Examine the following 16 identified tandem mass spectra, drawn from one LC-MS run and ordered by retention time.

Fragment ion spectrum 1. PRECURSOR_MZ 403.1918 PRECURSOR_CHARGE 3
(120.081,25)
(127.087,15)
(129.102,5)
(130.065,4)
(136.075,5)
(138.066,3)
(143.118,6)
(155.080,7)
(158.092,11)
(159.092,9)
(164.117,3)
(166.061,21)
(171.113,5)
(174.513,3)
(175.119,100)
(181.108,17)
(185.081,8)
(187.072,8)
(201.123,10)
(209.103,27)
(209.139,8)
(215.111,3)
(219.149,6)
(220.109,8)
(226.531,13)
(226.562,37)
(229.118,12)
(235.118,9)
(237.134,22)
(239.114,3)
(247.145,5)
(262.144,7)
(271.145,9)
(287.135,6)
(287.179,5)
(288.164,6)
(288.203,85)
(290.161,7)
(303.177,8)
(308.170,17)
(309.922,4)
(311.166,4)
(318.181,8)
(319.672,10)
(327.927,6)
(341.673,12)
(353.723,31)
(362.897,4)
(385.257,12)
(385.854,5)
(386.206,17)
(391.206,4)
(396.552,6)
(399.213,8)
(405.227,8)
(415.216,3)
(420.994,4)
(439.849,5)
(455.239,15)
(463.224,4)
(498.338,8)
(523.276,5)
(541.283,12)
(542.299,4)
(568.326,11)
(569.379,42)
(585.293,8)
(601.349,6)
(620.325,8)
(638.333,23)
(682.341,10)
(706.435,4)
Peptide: GPQDGAPWHSR - confident, 99%
Formula: C52H74N18O16
Annotated peaks: {"a2": 127.087, "b2": 155.080, "y1-NH3": 158.092, "imm W": 159.092, "y1": 175.119, "y5^2+": 341.673, "y3": 399.213, "y8^2+": 463.224, "y4": 585.293, "y5": 682.341}
Probably co-isolated: HAVFLPHTAGR, charge 3, m/z 402.56; its peaks: b2 209.103, y3 303.177, b3 308.170, b4 455.239, y5 541.283, b5 568.326, y6 638.333

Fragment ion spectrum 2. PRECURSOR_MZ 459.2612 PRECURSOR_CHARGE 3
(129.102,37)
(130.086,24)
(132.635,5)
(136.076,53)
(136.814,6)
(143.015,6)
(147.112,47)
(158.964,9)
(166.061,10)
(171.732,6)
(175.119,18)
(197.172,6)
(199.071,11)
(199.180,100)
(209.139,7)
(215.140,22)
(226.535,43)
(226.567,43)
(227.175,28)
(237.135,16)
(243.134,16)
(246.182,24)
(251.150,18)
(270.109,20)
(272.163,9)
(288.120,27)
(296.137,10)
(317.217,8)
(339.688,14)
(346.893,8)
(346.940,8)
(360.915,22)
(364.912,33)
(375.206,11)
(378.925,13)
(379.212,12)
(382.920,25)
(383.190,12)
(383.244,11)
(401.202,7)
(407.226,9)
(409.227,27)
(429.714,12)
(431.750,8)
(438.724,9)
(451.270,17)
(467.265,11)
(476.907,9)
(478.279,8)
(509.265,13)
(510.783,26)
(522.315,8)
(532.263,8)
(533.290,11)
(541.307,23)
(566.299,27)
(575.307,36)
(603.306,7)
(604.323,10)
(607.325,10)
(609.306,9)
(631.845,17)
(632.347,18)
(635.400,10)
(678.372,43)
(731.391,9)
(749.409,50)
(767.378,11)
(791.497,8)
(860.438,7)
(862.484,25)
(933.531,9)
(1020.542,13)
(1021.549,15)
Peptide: ILESALAHGTHVK - confident, 99%
Formula: C61H102N18O18
Annotated peaks: {"y1-H2O": 129.102, "y1-NH3": 130.086, "y1": 147.112, "a2": 199.180, "internal-HV-CO": 209.139, "internal-LE-CO": 215.140, "b2": 227.175, "internal-HV": 237.135, "internal-LE": 243.134, "y2": 246.182, "internal-ESA-H2O": 270.109, "internal-SAL": 272.163, "internal-ESA": 288.120, "internal-HGT": 296.137, "y6^2+": 339.688, "y7^2+": 375.206, "y3": 383.244, "internal-LESA": 401.202, "b8-H2O^2+": 409.227, "y8^2+": 431.750, "y9^2+": 467.265, "y10^2+": 510.783, "y5": 541.307, "y11-H2O^2+": 566.299, "y11^2+": 575.307, "y12^2+": 631.845, "y12^2+ isotope": 632.347, "y6": 678.372, "y7-H2O": 731.391, "y7": 749.409, "y8": 862.484, "y9": 933.531, "y10": 1020.542, "y10 isotope": 1021.549}

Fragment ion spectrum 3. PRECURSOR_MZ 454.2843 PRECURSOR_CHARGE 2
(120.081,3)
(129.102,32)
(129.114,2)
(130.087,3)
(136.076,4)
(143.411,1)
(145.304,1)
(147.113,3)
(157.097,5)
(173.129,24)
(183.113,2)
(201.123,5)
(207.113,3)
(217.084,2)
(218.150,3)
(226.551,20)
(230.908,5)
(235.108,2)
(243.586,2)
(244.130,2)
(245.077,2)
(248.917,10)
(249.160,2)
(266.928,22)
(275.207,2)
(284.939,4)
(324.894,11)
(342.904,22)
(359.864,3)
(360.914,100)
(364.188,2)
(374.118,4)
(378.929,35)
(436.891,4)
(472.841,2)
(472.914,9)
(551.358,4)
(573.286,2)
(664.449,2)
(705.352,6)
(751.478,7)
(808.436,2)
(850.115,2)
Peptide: GVSIYLKK - confident, 99%
Formula: C43H74N10O11
Annotated peaks: {"a2": 129.102, "y1-NH3": 130.087, "imm Y": 136.076, "y1": 147.113, "b2": 157.097, "b3": 244.130, "y2": 275.207, "y4": 551.358, "y5": 664.449, "y6": 751.478}

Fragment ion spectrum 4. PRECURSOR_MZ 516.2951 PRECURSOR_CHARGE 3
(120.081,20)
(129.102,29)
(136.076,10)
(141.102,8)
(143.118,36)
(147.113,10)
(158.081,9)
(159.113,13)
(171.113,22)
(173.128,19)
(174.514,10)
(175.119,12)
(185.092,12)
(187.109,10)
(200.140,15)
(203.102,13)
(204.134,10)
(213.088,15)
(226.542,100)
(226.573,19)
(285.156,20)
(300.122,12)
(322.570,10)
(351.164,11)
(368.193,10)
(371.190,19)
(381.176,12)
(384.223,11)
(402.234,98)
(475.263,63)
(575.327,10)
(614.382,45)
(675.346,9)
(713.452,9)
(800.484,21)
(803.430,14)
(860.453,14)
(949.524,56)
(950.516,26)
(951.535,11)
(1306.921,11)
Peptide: LGNLTVPQQHALQK - probable, 90%
Formula: C68H115N21O20
Annotated peaks: {"y1-H2O": 129.102, "a2": 143.118, "y1": 147.113, "b2": 171.113, "b3": 285.156, "y8^2+": 475.263, "y10^2+": 575.327, "y8": 949.524, "b9": 951.535}

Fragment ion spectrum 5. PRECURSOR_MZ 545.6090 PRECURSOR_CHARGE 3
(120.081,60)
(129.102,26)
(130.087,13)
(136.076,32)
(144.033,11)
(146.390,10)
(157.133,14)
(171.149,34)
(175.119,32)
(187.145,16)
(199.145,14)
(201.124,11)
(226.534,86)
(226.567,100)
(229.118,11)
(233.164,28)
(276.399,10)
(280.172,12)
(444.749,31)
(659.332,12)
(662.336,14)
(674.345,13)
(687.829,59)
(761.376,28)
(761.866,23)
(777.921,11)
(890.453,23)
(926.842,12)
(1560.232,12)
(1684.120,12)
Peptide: IFGNAEDTLDDLRR - confident, 99%
Formula: C69H111N21O25
Annotated peaks: {"imm F": 120.081, "y1": 175.119, "a2": 233.164, "y4^2+": 280.172, "y7^2+": 444.749, "y11^2+": 659.332, "y5": 674.345, "y12^2+": 687.829, "y13^2+": 761.376}

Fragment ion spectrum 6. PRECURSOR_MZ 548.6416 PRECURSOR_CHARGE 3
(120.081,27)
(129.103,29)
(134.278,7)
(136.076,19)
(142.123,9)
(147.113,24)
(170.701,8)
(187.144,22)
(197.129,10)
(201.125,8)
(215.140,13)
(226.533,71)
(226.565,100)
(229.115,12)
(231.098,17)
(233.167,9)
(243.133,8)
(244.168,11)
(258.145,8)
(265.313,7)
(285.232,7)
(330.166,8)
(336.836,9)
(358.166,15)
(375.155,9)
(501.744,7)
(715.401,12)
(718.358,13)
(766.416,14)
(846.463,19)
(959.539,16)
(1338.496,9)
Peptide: LTEVEIIKAELEEK - probable, 90%
Formula: C73H126N16O26
Annotated peaks: {"y1-H2O": 129.103, "y1": 147.113, "a2": 187.144, "b2-H2O": 197.129, "b2": 215.140, "y2-H2O": 258.145, "internal-TEV": 330.166, "y12^2+": 715.401, "y6": 718.358, "y7": 846.463, "y8": 959.539}

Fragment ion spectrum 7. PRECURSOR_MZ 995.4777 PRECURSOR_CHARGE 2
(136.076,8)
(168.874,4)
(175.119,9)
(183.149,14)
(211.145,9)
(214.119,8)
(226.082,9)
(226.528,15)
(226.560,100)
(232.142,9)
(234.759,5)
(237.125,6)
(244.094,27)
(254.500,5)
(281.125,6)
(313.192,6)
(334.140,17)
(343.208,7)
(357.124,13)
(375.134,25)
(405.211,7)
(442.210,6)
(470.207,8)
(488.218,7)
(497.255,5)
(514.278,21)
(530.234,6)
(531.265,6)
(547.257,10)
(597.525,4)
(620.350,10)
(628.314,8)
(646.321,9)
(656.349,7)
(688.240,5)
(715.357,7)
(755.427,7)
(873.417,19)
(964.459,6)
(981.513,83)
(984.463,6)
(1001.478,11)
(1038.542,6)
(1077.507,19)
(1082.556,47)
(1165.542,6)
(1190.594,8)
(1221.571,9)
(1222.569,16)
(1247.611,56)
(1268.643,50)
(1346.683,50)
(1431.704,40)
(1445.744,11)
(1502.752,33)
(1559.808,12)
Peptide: ENMLAYWTPEVANQPAR - confident, 99%
Formula: C88H132N24O27S
Annotated peaks: {"imm Y": 136.076, "y1": 175.119, "b2-H2O": 226.082, "b2": 244.094, "y3": 343.208, "b3-H2O": 357.124, "b3": 375.134, "b4-H2O": 470.207, "b4": 488.218, "y6": 656.349, "y9": 981.513, "y10": 1082.556, "y11": 1268.643, "y12": 1431.704, "y13": 1502.752}

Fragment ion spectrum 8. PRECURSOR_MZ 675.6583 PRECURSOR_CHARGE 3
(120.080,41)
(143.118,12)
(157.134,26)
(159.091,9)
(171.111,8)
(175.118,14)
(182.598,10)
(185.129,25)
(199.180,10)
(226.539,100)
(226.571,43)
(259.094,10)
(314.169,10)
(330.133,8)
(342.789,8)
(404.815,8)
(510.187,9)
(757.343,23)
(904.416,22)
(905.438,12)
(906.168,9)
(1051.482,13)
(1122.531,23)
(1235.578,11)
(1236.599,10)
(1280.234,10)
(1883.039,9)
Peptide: LAEFAEEIAFFGGEHTEK - probable, 90%
Formula: C93H133N21O30
Annotated peaks: {"imm F": 120.080, "a2": 157.134, "b2": 185.129, "b3": 314.169, "y7": 757.343, "y8": 904.416, "y9": 1051.482, "y10": 1122.531}

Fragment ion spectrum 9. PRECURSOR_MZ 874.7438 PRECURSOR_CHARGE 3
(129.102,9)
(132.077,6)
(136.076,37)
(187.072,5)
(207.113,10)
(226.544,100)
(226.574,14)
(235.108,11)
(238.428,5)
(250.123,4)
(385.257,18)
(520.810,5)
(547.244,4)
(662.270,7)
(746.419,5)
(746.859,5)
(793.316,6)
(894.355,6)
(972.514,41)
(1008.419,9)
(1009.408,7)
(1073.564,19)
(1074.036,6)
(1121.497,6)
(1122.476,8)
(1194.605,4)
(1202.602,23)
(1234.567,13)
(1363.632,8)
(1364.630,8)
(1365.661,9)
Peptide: YANQSSAVFYKEILNTMDEGEGR - probable, 90%
Formula: C113H172N30O40S
Annotated peaks: {"imm Y": 136.076, "a2": 207.113, "b2": 235.108, "y5": 547.244, "y6": 662.270, "y7": 793.316, "y8": 894.355, "y9": 1008.419, "y10": 1121.497, "y11": 1234.567, "y12": 1363.632, "y12 isotope": 1364.630}

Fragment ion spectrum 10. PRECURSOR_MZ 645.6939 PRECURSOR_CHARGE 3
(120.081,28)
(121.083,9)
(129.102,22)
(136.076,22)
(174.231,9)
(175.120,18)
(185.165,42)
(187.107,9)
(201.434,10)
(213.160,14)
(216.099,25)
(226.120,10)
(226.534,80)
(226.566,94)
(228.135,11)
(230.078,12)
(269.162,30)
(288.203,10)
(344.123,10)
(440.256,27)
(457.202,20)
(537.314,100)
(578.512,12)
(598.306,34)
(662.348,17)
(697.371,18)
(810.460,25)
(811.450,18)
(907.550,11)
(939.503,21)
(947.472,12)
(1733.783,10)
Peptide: LVTNILDNLELVSAQHR - probable, 90%
Formula: C84H143N25O27
Annotated peaks: {"y1": 175.120, "a2": 185.165, "b2": 213.160, "y5": 598.306, "y6": 697.371, "y7": 810.460, "y8": 939.503}

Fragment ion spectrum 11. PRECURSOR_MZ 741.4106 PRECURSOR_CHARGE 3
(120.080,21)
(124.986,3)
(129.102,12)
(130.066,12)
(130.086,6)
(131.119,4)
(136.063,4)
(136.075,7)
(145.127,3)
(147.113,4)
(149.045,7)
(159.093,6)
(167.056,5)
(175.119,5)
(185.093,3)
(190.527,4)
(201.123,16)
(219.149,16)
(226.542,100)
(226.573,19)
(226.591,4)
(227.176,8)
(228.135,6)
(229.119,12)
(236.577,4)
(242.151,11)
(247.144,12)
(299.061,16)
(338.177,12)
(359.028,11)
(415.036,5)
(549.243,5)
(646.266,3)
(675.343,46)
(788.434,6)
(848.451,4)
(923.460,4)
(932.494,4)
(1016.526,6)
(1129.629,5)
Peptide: VFLNLQSYKLDLLPSSTQR - probable, 90%
Formula: C101H164N26O30
Annotated peaks: {"imm F": 120.080, "imm Y": 136.075, "y1": 175.119, "a2": 219.149, "b2": 247.144, "y6^2+": 338.177, "y6": 675.343, "y7": 788.434, "y9": 1016.526, "y10": 1129.629}

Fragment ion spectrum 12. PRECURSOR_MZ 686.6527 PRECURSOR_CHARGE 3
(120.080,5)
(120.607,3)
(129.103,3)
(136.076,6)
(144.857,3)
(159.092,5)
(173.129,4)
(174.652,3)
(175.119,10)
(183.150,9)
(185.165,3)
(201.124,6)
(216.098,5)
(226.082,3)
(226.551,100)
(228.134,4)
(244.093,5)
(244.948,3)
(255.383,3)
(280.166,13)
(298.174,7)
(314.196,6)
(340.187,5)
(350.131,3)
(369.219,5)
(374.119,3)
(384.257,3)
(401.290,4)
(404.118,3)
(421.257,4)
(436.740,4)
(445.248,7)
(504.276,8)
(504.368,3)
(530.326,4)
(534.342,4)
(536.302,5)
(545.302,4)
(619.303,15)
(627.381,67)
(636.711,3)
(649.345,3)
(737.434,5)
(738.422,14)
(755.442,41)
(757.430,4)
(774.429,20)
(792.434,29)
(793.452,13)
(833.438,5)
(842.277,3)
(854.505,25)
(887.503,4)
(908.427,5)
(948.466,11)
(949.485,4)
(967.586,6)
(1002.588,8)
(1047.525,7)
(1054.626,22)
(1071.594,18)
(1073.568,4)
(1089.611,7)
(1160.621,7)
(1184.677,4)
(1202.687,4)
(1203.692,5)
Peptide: NEDTWDHLVDTIDTVER - probable, 90%
Formula: C87H132N24O34
Annotated peaks: {"imm W": 159.092, "y1": 175.119, "a2": 216.098, "b2-H2O": 226.082, "b2": 244.093, "y4": 504.276, "y5": 619.303, "y11^2+": 649.345, "y7": 833.438, "y8": 948.466, "y9": 1047.525, "y10": 1160.621}
Probably co-isolated: GLIHLNGSPISLVQPEILR, charge 3, m/z 686.07; its peaks: y3 401.290, b4 421.257, b5 534.342, y5 627.381, y6 755.442, b8 792.434, y7 854.505, y9 1054.626, b11 1089.611, b12 1202.687

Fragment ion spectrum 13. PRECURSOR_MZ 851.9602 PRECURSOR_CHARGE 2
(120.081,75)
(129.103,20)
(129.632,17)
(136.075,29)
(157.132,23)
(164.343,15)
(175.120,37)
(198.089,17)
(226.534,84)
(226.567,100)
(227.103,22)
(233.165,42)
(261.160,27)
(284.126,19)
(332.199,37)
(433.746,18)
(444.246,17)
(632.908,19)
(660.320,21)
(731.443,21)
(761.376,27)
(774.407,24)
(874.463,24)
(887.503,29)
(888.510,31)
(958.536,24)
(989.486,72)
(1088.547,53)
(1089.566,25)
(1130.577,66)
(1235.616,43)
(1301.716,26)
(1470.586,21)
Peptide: FLAAGIGDALATNLEAR - probable, 90%
Formula: C75H123N21O24
Annotated peaks: {"imm F": 120.081, "y1": 175.120, "a2": 233.165, "b2": 261.160, "b3": 332.199, "y8^2+": 444.246, "y7": 774.407, "y8": 887.503, "y8 isotope": 888.510, "y9": 958.536, "y11": 1130.577}
Probably co-isolated: ALGPEFVDITWNAGGR, charge 2, m/z 851.93; its peaks: y6 660.320, y7 761.376, y9 989.486, y10 1088.547, y11 1235.616

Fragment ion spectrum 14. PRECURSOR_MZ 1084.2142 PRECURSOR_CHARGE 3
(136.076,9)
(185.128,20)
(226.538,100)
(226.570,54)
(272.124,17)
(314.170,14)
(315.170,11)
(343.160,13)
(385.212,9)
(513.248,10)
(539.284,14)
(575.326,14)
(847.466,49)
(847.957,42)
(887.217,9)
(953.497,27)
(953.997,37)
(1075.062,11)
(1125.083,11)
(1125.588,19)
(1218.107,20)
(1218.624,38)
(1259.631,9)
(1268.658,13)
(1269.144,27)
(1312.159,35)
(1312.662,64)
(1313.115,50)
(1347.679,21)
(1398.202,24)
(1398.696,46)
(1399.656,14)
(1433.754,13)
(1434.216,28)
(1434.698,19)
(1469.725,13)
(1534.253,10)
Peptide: IAEAATASTGETLEPDIPFRELSFEGVPFR - probable, 90%
Formula: C146H224N36O48
Annotated peaks: {"b2": 185.128, "internal-AEA": 272.124, "b3": 314.170, "internal-AATA": 315.170, "internal-AEAA": 343.160, "b4": 385.212, "b6-H2O": 539.284, "y5": 575.326, "y14^2+": 847.466, "y16^2+": 953.497, "y16^2+ isotope": 953.997, "y19^2+": 1125.083, "y19^2+ isotope": 1125.588, "y21^2+": 1218.107, "y22-H2O^2+": 1259.631, "y22^2+": 1268.658, "y23^2+": 1312.159, "y23^2+ isotope": 1312.662, "y24^2+": 1347.679, "y25^2+": 1398.202, "y25^2+ isotope": 1398.696}

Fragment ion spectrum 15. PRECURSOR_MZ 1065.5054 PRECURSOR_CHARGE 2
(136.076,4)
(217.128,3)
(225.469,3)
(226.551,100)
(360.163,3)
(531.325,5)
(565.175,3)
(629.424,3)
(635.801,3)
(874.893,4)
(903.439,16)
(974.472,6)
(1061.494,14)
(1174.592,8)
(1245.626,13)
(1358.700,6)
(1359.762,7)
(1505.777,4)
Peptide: MSSFGDFIALSAPC(cam)DLATAR - probable, 90%
Formula: C92H144N24O30S2
Annotated peaks: {"y5": 531.325, "y8": 903.439, "y9": 974.472, "y10": 1061.494, "y11": 1174.592, "y12": 1245.626, "y13": 1358.700, "y14": 1505.777}

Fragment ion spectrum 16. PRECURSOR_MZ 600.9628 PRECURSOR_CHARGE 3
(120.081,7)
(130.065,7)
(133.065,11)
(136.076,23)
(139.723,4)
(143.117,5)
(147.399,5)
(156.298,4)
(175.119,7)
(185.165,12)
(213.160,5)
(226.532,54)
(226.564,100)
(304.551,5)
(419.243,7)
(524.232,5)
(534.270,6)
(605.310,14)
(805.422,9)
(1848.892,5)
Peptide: QQYFWTAASLADIMR - probable, 90%
Formula: C82H121N21O23S
Annotated peaks: {"imm F": 120.081, "imm Y": 136.076, "y1": 175.119, "y3": 419.243, "y4": 534.270, "y5": 605.310, "y7": 805.422}

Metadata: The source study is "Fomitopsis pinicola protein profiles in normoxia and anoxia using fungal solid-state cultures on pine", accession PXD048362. The sample under study is from Fomitopsis pinicola. Shotgun proteomics compared the brown-rot fungus Fomitopsis pinicola grown in solid-state culture on pine wood under normoxia (air) and anoxia (nitrogen). The aim was to characterise the molecular changes, including wood-degrading enzymes, induced by each atmosphere. Peptides were produced with trypsin as the protease. The mass spectrometer used for acquisition was Orbitrap Exploris 480.